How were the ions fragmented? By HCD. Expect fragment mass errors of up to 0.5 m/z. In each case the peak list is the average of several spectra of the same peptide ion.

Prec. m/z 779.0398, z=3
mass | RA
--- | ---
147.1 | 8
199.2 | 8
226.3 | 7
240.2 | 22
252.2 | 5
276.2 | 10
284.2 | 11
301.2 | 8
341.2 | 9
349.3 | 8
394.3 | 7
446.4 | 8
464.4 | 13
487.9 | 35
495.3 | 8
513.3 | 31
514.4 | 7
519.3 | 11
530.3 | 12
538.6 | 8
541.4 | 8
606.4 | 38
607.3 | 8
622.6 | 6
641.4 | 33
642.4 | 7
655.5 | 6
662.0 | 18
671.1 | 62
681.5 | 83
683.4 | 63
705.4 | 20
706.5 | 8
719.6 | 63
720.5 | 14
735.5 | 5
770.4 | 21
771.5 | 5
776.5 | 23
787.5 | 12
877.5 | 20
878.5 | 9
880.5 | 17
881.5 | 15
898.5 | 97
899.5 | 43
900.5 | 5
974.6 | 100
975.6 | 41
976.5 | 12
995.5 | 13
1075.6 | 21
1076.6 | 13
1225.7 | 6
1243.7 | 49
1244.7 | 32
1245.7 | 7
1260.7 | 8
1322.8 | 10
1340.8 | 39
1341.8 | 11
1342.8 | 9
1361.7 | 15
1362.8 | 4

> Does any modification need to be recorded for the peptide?
None to report.

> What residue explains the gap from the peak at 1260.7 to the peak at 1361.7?
The residue mass of threonine (T) is 101.0, which matches the gap of 101.0.

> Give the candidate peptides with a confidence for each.
KEPGEGGDQPPPATPTAVSGGEEK
Est. probability: 0.99

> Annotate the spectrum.
m/z 147.1: y1+
m/z 240.2: b2-H2O+
m/z 276.2: y2+
m/z 394.3: b4-H2O+
m/z 487.9: y10++
m/z 513.3: a5+
m/z 519.3: y5+
m/z 538.6: y11++
m/z 541.4: b5+
m/z 606.4: y6+
m/z 607.3: y6+ isotope
m/z 655.5: b7+
m/z 662.0: y14-H2O++
m/z 671.1: y14++
m/z 681.5: b14++
m/z 705.4: y7+
m/z 706.5: y7+ isotope
m/z 719.6: y15++
m/z 770.4: b8+
m/z 776.5: y8+
m/z 877.5: y9+
m/z 878.5: y9+ isotope
m/z 880.5: b9-H2O+
m/z 898.5: b9+
m/z 899.5: b9+ isotope
m/z 974.6: y10+
m/z 975.6: y10+ isotope
m/z 995.5: b10+
m/z 1075.6: y11+
m/z 1076.6: y11+ isotope
m/z 1225.7: y13-H2O+
m/z 1243.7: y13+
m/z 1244.7: y13+ isotope
m/z 1260.7: b13+
m/z 1322.8: y14-H2O+
m/z 1340.8: y14+
m/z 1341.8: y14+ isotope
m/z 1361.7: b14+
m/z 1362.8: b14+ isotope

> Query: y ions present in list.
y1, y2, y5, y6, y7, y8, y9, y10, y11, y13, y14 and y15.

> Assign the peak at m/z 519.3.
That peak, m/z 519.3, is y5+: the last 5 residues (GGEEK), charge 1+.